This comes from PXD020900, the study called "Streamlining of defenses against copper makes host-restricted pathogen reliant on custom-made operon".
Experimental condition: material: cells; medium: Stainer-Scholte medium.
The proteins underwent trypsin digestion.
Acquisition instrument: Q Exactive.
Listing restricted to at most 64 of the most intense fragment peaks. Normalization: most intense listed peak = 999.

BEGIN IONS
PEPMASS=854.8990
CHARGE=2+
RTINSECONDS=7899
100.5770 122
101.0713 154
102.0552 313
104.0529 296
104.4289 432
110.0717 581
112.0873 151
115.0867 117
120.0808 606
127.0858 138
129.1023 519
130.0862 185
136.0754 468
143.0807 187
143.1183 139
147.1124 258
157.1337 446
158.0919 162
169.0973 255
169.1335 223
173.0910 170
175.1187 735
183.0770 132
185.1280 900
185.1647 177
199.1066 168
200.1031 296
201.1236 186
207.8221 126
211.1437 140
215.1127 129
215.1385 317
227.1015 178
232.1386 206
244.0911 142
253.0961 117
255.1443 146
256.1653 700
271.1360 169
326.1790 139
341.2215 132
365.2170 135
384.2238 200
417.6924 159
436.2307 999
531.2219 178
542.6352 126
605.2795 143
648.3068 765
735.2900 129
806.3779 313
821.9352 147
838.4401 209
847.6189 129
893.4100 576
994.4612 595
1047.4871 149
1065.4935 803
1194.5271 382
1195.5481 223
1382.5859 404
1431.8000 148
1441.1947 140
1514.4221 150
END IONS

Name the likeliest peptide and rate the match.
LAAAGMEATSSAPDGFGR
P(correct): 99%

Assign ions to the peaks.
175.1187 y1
232.1386 y2
436.2307 y4
648.3068 y6
806.3779 y8
893.4100 y9
994.4612 y10
1065.4935 y11
1194.5271 y12
1382.5859 y14
185.1280 b2
256.1653 b3
384.2238 b5
158.0919 y1-NH3
215.1127 y2-NH3
1047.4871 y11-H2O
157.1337 a2
115.0867 internal AA-CO
143.0807 internal AA
169.0973 internal AP
173.0910 internal AT
200.1031 internal AAG
102.0552 imm. E
104.0529 imm. M
112.0873 imm. R-NH3
120.0808 imm. F

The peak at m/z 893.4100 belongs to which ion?
mz=893.4100; ion=y9; description=the last 9 residues (SSAPDGFGR), charge 1+

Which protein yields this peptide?
Tripartite tricarboxylate transporter family receptor (L490_1326, A0ABR4R8C6), residues 293 to 310.

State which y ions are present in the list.
y1, y2, y4, y6, y8, y9, y10, y11, y12 and y14.